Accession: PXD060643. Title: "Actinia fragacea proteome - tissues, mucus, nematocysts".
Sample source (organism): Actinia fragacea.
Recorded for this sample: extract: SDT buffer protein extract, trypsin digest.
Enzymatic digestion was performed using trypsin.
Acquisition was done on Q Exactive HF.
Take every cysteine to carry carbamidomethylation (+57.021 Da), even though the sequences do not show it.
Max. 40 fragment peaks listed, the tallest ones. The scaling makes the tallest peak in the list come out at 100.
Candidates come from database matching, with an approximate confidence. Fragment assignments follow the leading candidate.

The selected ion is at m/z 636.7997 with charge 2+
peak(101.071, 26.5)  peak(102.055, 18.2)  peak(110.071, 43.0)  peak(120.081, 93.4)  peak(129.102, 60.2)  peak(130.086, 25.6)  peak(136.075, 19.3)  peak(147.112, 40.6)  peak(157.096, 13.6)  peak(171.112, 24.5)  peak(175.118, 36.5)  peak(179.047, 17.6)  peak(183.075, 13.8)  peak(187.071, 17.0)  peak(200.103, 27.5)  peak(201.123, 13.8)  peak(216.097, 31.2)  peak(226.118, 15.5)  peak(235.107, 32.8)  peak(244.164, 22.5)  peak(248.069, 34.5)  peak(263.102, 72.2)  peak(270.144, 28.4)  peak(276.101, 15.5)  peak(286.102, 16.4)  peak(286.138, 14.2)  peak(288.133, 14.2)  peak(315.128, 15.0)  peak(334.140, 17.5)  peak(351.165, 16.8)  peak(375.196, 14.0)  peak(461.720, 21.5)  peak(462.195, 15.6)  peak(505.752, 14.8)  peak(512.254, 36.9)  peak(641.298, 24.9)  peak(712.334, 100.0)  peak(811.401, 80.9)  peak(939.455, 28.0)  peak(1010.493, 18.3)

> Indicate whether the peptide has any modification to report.
Negative.

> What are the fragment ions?
175.118  y1+ +R
375.196  y3+ +AE
512.254  y4+ +H
641.298  y5+ +E
712.334  y6+ +A
811.401  y7+ +V
939.455  y8+ +Q
1010.493  y9+ +A
505.752  y9++
263.102  b2+ +FD
334.140  b3+ +A
462.195  b4+ +Q
461.720  y8-NH3++
235.107  a2+
171.112  internal VA
187.071  internal DA
200.103  internal AQ
315.128  internal DAQ
101.071  imm(Q)
102.055  imm(E)
110.071  imm(H)
120.081  imm(F)

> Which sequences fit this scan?
FDAQVAEHAER
Estimated confidence: confident, 99%

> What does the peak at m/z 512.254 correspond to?
The peak at m/z 512.254 comes from y4+, that is, the last 4 residues (HAER), charge 1+.